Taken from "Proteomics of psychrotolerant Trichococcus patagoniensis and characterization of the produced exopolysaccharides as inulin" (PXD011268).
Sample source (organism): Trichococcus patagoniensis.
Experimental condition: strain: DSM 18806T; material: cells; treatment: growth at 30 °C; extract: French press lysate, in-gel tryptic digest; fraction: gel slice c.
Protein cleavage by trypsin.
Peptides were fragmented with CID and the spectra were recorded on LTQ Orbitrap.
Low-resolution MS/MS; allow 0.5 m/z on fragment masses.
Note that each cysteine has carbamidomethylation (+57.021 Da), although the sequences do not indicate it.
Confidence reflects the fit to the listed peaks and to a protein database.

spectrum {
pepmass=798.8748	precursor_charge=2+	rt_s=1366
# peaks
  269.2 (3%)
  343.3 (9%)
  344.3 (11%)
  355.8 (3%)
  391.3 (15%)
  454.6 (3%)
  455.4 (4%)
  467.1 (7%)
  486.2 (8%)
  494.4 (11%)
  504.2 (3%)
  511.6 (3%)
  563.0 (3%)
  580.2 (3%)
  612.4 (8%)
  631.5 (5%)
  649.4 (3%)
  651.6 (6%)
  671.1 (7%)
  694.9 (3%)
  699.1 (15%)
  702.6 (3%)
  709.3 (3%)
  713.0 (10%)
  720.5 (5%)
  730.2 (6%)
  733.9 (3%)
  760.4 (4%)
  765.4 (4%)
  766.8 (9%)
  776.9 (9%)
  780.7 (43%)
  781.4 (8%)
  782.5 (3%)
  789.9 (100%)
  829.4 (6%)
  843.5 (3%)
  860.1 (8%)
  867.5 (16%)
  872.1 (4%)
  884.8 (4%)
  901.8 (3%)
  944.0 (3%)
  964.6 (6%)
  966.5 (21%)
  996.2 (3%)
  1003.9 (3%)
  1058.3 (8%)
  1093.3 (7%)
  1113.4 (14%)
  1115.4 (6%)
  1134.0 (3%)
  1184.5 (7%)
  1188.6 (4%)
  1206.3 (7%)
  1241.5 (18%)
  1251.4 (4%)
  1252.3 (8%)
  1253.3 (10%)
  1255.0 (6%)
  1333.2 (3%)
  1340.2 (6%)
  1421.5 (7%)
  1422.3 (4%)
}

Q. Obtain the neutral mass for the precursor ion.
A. 1595.735 Da, calculated as (m/z − 1.00728) × 2.

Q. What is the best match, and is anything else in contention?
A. QAGVGAM[Oxidation]VM[Oxidation]SEISER (confidence 99%)

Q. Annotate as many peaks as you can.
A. precursor-H2O++ (789.9); y8 (966.5); y11 (1241.5); y7 (867.5); y13++ (699.1); y3 (391.3); y9 (1113.4); y4-H2O (486.2); y12++ (671.1); y10 (1184.5); b11 (1093.3); b10 (964.6); b8 (730.2); y6 (720.5); b12-H2O (1188.6); y4 (504.2)